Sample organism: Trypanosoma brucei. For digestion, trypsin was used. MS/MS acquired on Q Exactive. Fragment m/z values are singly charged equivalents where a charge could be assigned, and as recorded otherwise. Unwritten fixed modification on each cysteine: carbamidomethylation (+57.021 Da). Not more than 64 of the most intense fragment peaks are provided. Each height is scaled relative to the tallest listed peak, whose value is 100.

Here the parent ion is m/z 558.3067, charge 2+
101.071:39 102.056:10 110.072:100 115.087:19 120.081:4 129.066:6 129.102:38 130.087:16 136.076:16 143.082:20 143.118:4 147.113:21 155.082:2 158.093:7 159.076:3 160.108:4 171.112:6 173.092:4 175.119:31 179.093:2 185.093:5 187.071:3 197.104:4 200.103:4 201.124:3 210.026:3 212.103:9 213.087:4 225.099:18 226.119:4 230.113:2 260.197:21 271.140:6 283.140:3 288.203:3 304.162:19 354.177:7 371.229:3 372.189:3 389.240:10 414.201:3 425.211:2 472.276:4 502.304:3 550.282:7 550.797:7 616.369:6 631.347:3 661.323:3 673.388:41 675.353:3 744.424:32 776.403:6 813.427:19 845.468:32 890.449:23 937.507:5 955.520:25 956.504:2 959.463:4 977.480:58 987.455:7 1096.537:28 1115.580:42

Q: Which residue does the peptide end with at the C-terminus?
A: Lysine, symbol K.

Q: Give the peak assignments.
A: 147.11 (y1+ +K); 260.20 (y2+ +I); 389.24 (y3+ +E); 616.37 (y6+ +GAV); 673.39 (y7+ +G); 744.42 (y8+ +A); 845.47 (y9+ +T); 143.08 (b2+ +AA); 271.14 (b3+ +Q); 372.19 (b4+ +T); 129.10 (y1-H2O+); 130.09 (y1-NH3+); 371.23 (y3-H2O+); 955.52 (y10-H2O+); 956.50 (y10-NH3+); 354.18 (b4-H2O+); 425.21 (b5-H2O+); 115.09 (a2+); 212.10 (internal TAG-H2O); 230.11 (internal TAG); 101.07 (Imm-Q); 102.06 (Imm-E)

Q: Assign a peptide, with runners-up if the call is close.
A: AAQTAGGAVEIK [99%]

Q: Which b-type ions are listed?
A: b2, b3 and b4.